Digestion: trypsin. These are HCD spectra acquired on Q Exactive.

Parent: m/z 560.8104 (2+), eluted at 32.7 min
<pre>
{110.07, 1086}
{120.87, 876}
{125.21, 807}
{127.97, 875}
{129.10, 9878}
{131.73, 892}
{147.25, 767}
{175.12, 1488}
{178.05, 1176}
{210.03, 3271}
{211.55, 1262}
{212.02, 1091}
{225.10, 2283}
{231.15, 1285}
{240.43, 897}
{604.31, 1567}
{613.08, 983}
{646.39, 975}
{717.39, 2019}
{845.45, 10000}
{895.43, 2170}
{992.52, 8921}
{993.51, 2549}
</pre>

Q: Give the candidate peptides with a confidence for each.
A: KFGALSENVR
Match probability: 99%
Not ruled out: none close

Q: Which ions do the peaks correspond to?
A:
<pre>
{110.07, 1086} unassigned
{120.87, 876} unassigned
{125.21, 807} unassigned
{127.97, 875} unassigned
{129.10, 9878} unassigned
{131.73, 892} unassigned
{147.25, 767} unassigned
{175.12, 1488} y1
{178.05, 1176} unassigned
{210.03, 3271} unassigned
{211.55, 1262} unassigned
{212.02, 1091} unassigned
{225.10, 2283} unassigned
{231.15, 1285} unassigned
{240.43, 897} unassigned
{604.31, 1567} y5
{613.08, 983} unassigned
{646.39, 975} unassigned
{717.39, 2019} y6
{845.45, 10000} y8
{895.43, 2170} unassigned
{992.52, 8921} y9
{993.51, 2549} unassigned
</pre>